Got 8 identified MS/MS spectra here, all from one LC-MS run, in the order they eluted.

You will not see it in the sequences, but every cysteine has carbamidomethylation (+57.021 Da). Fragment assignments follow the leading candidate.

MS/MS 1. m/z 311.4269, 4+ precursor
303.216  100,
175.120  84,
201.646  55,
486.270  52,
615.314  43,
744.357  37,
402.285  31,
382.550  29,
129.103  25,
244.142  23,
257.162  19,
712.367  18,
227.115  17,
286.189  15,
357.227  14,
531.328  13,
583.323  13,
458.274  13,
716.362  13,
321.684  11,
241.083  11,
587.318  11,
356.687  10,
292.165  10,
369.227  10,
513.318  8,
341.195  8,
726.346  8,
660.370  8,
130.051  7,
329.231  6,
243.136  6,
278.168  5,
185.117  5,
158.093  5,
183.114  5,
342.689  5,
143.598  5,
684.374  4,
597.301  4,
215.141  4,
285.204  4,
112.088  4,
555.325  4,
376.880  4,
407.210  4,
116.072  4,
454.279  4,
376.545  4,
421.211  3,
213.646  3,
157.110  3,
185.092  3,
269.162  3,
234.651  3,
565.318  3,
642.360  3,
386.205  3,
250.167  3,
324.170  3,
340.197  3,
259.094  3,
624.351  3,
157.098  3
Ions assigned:
112.088,R-NH3 immonium
143.598,y2-NH3^2
157.098,a2
157.110,y1-H2O
158.093,y1-NH3
175.120,y1
185.092,b2
201.646,y3^2
215.141,int(LE-CO)
241.083,int(EE-H2O)
243.136,int(LE)
244.142,int(SR)
257.162,y4-H2O^2
259.094,int(EE)
285.204,y2-H2O
286.189,y2-NH3
292.165,b5^2
303.216,y2
321.684,y5-H2O^2
324.170,b3-NH3
341.195,b3
356.687,b6^2
357.227,int(SRL)
382.550,y9^3
386.205,y6-H2O^2
402.285,y3
421.211,b7^2
454.279,b4
486.270,int(SRLE)
513.318,y4-H2O
531.328,y4
555.325,a5
565.318,b5-H2O
583.323,b5
642.360,y5-H2O
660.370,y5
684.374,a6
712.367,b6
Ranking: {"PSRLEEEVKR": "99%"}

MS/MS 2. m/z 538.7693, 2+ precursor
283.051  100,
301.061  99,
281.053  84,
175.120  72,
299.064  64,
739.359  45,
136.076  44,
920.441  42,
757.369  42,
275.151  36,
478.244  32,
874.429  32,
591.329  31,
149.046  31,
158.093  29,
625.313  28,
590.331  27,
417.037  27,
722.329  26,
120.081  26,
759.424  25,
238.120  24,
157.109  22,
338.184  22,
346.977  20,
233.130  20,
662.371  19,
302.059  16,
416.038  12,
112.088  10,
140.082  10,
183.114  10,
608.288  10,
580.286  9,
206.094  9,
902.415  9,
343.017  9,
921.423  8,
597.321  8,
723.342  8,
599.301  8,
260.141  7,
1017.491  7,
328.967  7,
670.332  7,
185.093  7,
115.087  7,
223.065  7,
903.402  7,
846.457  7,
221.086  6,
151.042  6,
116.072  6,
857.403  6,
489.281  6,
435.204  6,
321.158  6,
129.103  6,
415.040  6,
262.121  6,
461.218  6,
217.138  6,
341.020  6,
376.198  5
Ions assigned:
112.088,R-NH3 immonium
120.081,F immonium
136.076,Y immonium
157.109,y1-H2O
158.093,y1-NH3
175.120,y1
321.158,y2-NH3
338.184,y2
435.204,y3-NH3
461.218,b4-NH3
478.244,b4
597.321,a5
599.301,y4
608.288,b5-NH3
625.313,b5
670.332,y5
722.329,b6-NH3
739.359,b6
757.369,y6
874.429,a7
902.415,b7
903.402,y7-NH3
920.441,y7
Ranking: {"RYSAFNYR": "99%"}

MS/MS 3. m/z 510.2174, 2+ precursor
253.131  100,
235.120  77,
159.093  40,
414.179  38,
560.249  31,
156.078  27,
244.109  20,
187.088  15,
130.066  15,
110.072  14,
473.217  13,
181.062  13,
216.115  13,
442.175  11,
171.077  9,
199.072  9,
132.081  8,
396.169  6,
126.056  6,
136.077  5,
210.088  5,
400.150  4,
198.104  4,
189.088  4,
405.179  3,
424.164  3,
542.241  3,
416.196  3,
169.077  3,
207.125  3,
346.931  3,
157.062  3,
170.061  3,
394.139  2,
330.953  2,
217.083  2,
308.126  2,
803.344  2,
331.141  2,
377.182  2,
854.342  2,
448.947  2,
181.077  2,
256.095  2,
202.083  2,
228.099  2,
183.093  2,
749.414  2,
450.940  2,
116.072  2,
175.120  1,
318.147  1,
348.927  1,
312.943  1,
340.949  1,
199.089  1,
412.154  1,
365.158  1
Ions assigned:
110.072,H immonium
136.077,Y immonium
156.078,y1
159.093,W immonium
189.088,a2
199.072,b2-H2O
216.115,int(GW-CO)
217.083,b2
235.120,y2-H2O
244.109,int(GW)
253.131,y2
256.095,b3-H2O
308.126,int(SGY)
318.147,int(GYP)
331.141,int(SGW)
405.179,int(SGYP)
416.196,y3
442.175,b4-H2O
473.217,y4
542.241,y5-H2O
560.249,y5
Ranking: {"ESGWSGYPH": "99%"}

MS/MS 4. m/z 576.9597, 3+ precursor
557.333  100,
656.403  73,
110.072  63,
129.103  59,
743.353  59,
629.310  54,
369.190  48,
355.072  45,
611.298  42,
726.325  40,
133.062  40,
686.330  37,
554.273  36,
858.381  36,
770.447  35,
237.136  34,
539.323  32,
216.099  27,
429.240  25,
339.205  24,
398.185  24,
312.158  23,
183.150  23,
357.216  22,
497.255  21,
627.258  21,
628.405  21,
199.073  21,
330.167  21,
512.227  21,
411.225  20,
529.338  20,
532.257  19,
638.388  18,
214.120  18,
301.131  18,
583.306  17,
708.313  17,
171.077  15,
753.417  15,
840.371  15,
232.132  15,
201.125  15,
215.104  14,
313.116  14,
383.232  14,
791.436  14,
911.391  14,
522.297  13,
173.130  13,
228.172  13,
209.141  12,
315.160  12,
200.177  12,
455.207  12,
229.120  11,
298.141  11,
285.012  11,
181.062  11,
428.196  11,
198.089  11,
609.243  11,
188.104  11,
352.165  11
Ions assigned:
110.072,H immonium
133.062,y1
173.130,int(SL-CO)
188.104,int(NT-CO)
198.089,int(NT-H2O)
200.177,a2
201.125,int(SL)
209.141,int(HV-CO)
214.120,y2-H2O
215.104,y2-NH3
216.099,int(NT)
228.172,b2
229.120,int(VE)
232.132,y2
237.136,int(HV)
301.131,int(YH)
312.158,int(ESL-H2O)
315.160,y5^2
330.167,int(ESL)
339.205,b3-H2O
352.165,y3-NH3
357.216,b3
369.190,y3
398.185,int(PYH)
429.240,int(VESL)
455.207,int(GPYH)
497.255,int(PYHV)
529.338,a5
532.257,y4
539.323,b5-H2O
557.333,b5
628.405,a6
629.310,y5
638.388,b6-H2O
656.403,b6
686.330,y6
726.325,y7-NH3
743.353,y7
753.417,b7-NH3
770.447,b7
858.381,y8
Ranking: {"KVESLVNTN[Deamidated]GGPYHVN": "99%"}

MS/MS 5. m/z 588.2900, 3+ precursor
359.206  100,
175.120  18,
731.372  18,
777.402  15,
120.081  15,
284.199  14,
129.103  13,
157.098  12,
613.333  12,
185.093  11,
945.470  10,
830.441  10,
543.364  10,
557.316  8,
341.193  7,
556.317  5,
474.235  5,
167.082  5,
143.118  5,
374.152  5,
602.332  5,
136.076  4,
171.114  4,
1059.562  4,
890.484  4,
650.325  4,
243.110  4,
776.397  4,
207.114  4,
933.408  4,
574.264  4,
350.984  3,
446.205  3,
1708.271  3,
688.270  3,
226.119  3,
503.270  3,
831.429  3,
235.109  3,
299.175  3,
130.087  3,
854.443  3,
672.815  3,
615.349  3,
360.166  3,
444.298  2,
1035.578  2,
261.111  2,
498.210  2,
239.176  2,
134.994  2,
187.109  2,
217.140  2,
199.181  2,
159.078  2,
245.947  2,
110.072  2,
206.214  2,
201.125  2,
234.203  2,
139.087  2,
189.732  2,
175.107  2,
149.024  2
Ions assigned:
120.081,F immonium
157.098,a2
167.082,b2-H2O
175.120,y1
185.093,b2
207.114,int(SF-CO)
235.109,int(SF)
243.110,int(NQ)
341.193,y3-H2O
359.206,y3
374.152,int(NQM)
446.205,b4
474.235,y4
574.264,b5
602.332,y5
650.325,y11-H2O^2
731.372,y6
830.441,y7
945.470,y8
Ranking: {"PSFNQMLDVEKDPSR": "99%"}

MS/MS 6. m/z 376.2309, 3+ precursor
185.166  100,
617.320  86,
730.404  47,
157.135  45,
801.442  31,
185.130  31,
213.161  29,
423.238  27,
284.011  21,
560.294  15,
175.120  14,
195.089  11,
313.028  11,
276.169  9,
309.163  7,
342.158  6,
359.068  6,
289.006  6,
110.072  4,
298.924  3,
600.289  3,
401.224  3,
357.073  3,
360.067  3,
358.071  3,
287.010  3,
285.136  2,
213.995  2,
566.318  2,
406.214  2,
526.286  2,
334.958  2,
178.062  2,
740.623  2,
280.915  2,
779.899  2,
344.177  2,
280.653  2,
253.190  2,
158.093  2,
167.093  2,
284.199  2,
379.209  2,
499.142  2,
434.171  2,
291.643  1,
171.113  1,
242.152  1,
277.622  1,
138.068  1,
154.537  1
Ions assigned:
110.072,H immonium
157.135,int(IA-CO)
158.093,y1-NH3
167.093,int(GH-CO)
171.113,int(IG)
175.120,y1
185.130,int(IA)
185.166,a2
195.089,int(GH)
213.161,b2
242.152,int(AIG)
276.169,y2
280.653,y4^2
284.199,int(VIA)
285.136,int(HF)
309.163,y5^2
342.158,int(GHF)
379.209,int(AIGH)
401.224,y7^2
406.214,y3-NH3
423.238,y3
560.294,y4
600.289,y5-NH3
617.320,y5
730.404,y6
801.442,y7
Ranking: {"LVIAIGHFTR": "99%"}

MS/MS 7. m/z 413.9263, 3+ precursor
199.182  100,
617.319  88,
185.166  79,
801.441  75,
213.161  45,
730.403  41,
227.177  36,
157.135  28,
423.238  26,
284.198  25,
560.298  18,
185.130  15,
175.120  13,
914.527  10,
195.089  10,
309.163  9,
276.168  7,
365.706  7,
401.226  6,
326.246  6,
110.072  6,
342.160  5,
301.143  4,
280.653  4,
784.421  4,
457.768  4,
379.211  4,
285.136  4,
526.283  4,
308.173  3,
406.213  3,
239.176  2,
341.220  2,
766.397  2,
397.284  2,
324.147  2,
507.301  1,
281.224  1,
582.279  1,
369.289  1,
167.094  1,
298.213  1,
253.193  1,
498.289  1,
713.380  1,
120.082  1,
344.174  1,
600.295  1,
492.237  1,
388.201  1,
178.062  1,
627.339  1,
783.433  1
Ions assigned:
110.072,H immonium
120.082,F immonium
157.135,int(IA-CO)
167.094,int(GH-CO)
175.120,y1
185.130,int(IA)
185.166,int(LV-CO)
195.089,int(GH)
199.182,a2
213.161,int(LV)
227.177,b2
276.168,y2
280.653,y4^2
284.198,int(VIA)
285.136,int(HF)
298.213,int(IAI)
308.173,int(IGH)
309.163,y5^2
326.246,b3
342.160,int(GHF)
365.706,y6^2
379.211,int(AIGH)
397.284,int(LVIA)
401.226,y7^2
406.213,y3-NH3
423.238,y3
457.768,y8^2
507.301,y9^2
560.298,y4
600.295,y5-NH3
617.319,y5
713.380,y6-NH3
730.403,y6
783.433,y7-H2O
784.421,y7-NH3
801.441,y7
914.527,y8
Ranking: {"LLVIAIGHFTR": "99%"}

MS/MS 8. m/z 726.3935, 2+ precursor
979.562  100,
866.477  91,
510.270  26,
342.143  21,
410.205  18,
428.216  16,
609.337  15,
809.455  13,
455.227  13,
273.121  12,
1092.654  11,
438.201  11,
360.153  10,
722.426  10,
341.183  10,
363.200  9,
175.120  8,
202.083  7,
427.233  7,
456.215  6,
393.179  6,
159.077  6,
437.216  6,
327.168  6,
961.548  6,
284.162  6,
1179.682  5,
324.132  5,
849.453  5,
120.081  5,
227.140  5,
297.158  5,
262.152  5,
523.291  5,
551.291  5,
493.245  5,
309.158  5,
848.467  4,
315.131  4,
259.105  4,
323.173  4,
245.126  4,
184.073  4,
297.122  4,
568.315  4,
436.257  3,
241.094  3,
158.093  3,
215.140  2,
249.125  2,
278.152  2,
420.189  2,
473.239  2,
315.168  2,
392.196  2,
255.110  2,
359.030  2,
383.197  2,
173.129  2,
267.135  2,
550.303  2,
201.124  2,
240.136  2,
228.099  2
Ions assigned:
120.081,F immonium
158.093,y1-NH3
159.077,b2
173.129,int(SI-CO)
175.120,y1
184.073,int(NS-H2O)
201.124,int(SI)
202.083,int(NS)
241.094,int(GNS-H2O)
245.126,a3
249.125,int(FT)
255.110,b3-H2O
259.105,int(GNS)
262.152,y2
273.121,b3
297.158,int(NSI-H2O)
315.168,int(NSI)
342.143,b4-H2O
360.153,b4
363.200,y3
455.227,b5-H2O
456.215,b5-NH3
473.239,b5
493.245,y4-NH3
510.270,y4
568.315,b6-H2O
609.337,y5
722.426,y6
809.455,y7
848.467,y8-H2O
849.453,y8-NH3
866.477,y8
961.548,y9-H2O
979.562,y9
1092.654,y10
1179.682,y11
Ranking: {"TGNSILGSLVFTSR": "90%"}

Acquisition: This one is from Homo sapiens. Fragmentation | HCD.